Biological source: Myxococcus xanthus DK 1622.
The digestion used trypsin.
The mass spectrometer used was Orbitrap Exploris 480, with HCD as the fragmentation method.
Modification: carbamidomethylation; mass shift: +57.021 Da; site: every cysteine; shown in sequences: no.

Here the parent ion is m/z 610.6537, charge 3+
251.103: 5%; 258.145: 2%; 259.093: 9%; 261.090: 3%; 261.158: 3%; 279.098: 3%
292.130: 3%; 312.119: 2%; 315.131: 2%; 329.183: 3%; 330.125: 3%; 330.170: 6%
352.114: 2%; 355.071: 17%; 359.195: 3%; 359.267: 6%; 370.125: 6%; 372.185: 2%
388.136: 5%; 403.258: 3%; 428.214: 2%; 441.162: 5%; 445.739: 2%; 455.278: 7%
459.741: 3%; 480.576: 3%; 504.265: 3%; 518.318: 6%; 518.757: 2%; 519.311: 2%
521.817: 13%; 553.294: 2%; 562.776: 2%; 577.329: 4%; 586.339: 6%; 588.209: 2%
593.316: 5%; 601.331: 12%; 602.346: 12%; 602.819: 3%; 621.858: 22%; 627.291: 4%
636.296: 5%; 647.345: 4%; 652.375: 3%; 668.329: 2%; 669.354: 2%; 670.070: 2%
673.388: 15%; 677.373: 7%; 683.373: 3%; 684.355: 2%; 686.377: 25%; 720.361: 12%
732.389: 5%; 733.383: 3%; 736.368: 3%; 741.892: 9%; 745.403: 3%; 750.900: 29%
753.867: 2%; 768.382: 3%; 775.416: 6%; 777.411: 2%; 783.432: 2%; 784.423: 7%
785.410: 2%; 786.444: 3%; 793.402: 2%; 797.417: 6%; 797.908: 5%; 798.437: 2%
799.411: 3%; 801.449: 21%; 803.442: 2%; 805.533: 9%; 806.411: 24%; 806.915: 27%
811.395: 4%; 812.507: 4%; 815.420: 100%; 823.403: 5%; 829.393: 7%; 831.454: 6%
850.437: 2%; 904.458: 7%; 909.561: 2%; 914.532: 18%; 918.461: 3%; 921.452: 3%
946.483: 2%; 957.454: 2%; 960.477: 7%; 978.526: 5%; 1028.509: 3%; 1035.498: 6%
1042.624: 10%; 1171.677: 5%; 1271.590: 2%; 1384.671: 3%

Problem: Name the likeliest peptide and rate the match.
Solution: SIEEEAEKIQANELVK
Probability: 0.99

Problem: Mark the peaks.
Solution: 258.145 internal EK, 259.093 internal EE, 315.131 internal ANE, 329.183 internal AEK, 330.170 b3, 359.267 y3, 370.125 internal EEE-H2O, 388.136 internal EEE, 428.214 internal ANEL, 521.817 y9 2+, 577.329 y10-H2O 2+, 586.339 y10 2+, 602.346 y5, 621.858 y11 2+, 673.388 y6, 677.373 y12-H2O 2+, 686.377 y12 2+, 741.892 y13-H2O 2+, 750.900 y13 2+, 783.432 y7-H2O, 784.423 y7-NH3, 801.449 y7, 806.411 y14-H2O 2+, 806.915 y14-NH3 2+, 815.420 y14 2+, 914.532 y8, 1042.624 y9, 1171.677 y10

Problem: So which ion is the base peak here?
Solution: m/z 815.420 is y14 2+: the last 14 residues (EEEAEKIQANELVK), charge 2+.

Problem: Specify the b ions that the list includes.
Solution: b3.

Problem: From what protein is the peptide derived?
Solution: PspA/IM30 family protein (MXAN_5703, Q1D0I2), residues 197 to 212.

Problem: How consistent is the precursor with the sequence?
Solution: The expected m/z is 610.6546, making the error -1.4 ppm.